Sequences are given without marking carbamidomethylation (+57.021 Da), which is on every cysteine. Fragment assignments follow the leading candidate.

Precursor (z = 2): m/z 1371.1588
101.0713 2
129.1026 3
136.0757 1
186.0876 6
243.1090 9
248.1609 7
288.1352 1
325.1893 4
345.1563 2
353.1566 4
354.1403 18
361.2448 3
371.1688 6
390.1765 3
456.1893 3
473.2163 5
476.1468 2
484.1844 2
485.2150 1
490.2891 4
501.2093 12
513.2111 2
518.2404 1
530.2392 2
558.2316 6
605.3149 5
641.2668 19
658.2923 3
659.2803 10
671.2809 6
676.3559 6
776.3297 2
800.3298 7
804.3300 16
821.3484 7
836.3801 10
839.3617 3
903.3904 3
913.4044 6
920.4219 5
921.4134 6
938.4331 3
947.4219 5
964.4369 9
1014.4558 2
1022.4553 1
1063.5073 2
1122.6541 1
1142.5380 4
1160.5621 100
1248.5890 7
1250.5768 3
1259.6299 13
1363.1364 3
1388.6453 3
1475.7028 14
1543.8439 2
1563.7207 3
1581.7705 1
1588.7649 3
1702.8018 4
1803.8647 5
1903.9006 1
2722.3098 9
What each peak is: {"248.16": "y2 +TK", "361.24": "y3 +I", "490.29": "y4 +E", "605.31": "y5 +D", "676.36": "y6 +A", "836.38": "y7 +C", "964.44": "y8 +Q", "1063.51": "y9 +V", "1160.56": "y10 +P", "1259.63": "y11 +V", "1388.65": "y12 +E", "1475.70": "y13 +S", "1588.76": "y14 +L", "1702.80": "y15 +N", "1803.86": "y16 +T", "186.09": "b2 +QG", "243.11": "b3 +G", "371.17": "b4 +Q", "518.24": "b5 +F", "839.36": "b8 +GTY", "938.43": "b9 +V", "1581.77": "b15", "129.10": "y1-H2O", "947.42": "y8-NH3", "1142.54": "y10-H2O", "353.16": "b4-H2O", "354.14": "b4-NH3", "501.21": "b5-NH3", "558.23": "b6-NH3", "658.29": "b7-H2O", "659.28": "b7-NH3", "821.35": "b8-H2O", "920.42": "b9-H2O", "921.41": "b9-NH3", "1022.46": "b10-NH3", "1248.59": "b12-H2O", "1563.72": "b15-H2O", "101.07": "a1", "325.19": "PVQ internal", "390.18": "GGQF internal", "476.15": "CADE internal", "485.22": "PVQC internal", "671.28": "PVQCAD internal", "136.08": "imm. Y"}
Match: QGGQFGTYVTNLSEVPVQCADEITK 99%
Precursor error: +0.6 ppm
Share of listed intensity explained: 78%
Taxon: Trypanosoma brucei
Residues the ladder does not order: Q1-G2, G6-Y8, T24-K25

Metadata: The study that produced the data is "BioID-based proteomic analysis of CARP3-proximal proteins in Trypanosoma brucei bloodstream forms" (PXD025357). Source species: Trypanosoma brucei. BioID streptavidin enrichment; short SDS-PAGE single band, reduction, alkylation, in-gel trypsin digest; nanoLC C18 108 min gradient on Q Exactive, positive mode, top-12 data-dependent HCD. Recorded for this sample: material: cells; time: bloodstream form. Peptides were generated by digestion with trypsin. The experiment used Q Exactive as its mass spectrometer. These are deconvoluted peaks, so an ion of higher charge, the precursor included, can appear at its 1+ m/z.